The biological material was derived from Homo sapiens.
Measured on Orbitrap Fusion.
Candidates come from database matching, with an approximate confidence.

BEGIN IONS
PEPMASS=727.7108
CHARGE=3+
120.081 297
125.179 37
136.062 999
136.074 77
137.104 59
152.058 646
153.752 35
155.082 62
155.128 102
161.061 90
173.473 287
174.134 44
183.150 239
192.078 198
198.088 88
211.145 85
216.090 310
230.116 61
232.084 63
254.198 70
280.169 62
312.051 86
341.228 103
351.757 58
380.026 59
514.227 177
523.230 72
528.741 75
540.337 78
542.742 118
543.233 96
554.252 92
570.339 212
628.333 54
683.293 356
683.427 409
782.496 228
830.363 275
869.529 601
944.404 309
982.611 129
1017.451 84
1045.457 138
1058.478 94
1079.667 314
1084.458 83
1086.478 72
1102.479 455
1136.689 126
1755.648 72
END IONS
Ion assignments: y1 = 155.128, y2 = 254.198, y3 = 341.228, y5 = 570.339, y6 = 683.427, y7 = 782.496, y8 = 869.529, y9 = 982.611, y10 = 1079.667, y10 2+ = 540.337, y11 = 1136.689, b4 = 554.252, b5 = 683.293, b6 = 830.363, b7 = 944.404, b8 = 1045.457, b8 2+ = 523.230, b9 = 1102.479, b8-H2O 2+ = 514.227, b9-H2O 2+ = 542.742, b9-NH3 2+ = 543.233, a8 = 1017.451, int GP = 155.082, int PL-CO = 183.150, int PL = 211.145, int TQ = 230.116, imm F = 120.081
Potential peptides:
1. R[Label:13C(6)15N(4)]EEEEFNTGPLSVLTQSVK[Label:13C(6)15N(2)]: 99%
PTMs: a heavy SILAC label on R1 and a heavy SILAC label on K19; Calculated monoisotopic mass: 2180.1080 Da; Explained intensity: 59%; Protein's organism: Homo sapiens; Measured neutral mass: 2180.111 Da